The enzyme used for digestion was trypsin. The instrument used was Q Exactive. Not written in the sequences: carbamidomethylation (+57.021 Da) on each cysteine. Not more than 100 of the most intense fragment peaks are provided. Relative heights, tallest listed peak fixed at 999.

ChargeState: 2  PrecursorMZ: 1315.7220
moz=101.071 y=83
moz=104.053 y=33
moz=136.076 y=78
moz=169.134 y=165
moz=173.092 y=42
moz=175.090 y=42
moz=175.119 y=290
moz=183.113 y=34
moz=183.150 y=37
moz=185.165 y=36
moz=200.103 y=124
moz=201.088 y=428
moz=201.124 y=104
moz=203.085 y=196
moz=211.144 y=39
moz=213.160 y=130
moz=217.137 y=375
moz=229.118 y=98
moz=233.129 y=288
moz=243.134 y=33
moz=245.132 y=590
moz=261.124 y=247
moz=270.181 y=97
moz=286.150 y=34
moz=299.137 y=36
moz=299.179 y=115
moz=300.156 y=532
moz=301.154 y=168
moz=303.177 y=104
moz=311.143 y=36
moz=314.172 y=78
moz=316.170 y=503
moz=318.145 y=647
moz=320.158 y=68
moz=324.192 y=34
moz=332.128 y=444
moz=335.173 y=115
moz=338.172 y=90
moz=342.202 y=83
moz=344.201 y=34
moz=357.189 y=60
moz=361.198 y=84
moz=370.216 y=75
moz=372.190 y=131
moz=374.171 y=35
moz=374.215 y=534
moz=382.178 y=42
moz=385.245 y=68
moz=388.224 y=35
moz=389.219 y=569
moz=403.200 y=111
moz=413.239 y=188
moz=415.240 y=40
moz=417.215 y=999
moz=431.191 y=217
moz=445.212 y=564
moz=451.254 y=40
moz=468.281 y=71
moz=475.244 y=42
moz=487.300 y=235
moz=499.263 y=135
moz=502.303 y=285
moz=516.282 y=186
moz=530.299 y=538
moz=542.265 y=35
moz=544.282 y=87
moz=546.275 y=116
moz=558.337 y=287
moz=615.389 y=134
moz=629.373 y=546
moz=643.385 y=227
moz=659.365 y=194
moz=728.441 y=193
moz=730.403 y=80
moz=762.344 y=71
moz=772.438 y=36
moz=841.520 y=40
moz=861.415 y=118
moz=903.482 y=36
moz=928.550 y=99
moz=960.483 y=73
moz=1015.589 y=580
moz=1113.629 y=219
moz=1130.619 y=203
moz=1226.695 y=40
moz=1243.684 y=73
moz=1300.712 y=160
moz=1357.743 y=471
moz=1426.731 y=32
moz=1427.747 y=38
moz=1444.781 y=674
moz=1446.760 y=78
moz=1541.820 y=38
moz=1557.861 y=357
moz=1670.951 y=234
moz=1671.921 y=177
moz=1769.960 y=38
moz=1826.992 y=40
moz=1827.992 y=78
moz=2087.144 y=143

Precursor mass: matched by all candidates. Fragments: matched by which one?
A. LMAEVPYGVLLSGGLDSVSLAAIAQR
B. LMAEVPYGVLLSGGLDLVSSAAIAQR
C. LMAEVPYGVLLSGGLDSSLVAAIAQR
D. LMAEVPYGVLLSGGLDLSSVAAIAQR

C fits best. Ion matches (b and y): 22 for A, 22 for B, 24 for C and 22 for D.

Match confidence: 99%
Fragment ions: y1 +R (175.119), y2 +Q (303.177), y3 +A (374.215), y4 +I (487.300), y5 +A (558.337), y6 +A (629.373), y7 +V (728.441), y8 +L (841.520), y9 +S (928.550), y10 +S (1015.589), y11 +D (1130.619), y12 +L (1243.684), y13 +G (1300.712), y14 +G (1357.743), y15 +S (1444.781), y16 +L (1557.861), y17 +L (1670.951), y21 (2087.144), b2 +LM (245.132), b3 +A (316.170), b4 +E (445.212), b5 +V (544.282), b8 +PYG (861.415), b9 +V (960.483), y2-NH3 (286.150), y3-NH3 (357.189), y15-NH3 (1427.747), a2 (217.137), a4 (417.215), a5 (516.282), AE-CO internal (173.092), MA-CO internal (175.090), LS-H2O internal (183.113), VL-CO internal (185.165), AQ internal (200.103), AE internal (201.088), LS internal (201.124), MA internal (203.085), VL internal (213.160), EV internal (229.118), PY-CO internal (233.129), PY internal (261.124), GVL internal (270.181), AEV internal (300.156), PYG internal (318.145), YGV internal (320.158), MAE internal (332.128), PYGVL internal (530.299), PYGVLL internal (643.385), imm Q (101.071), imm M (104.053), imm Y (136.076)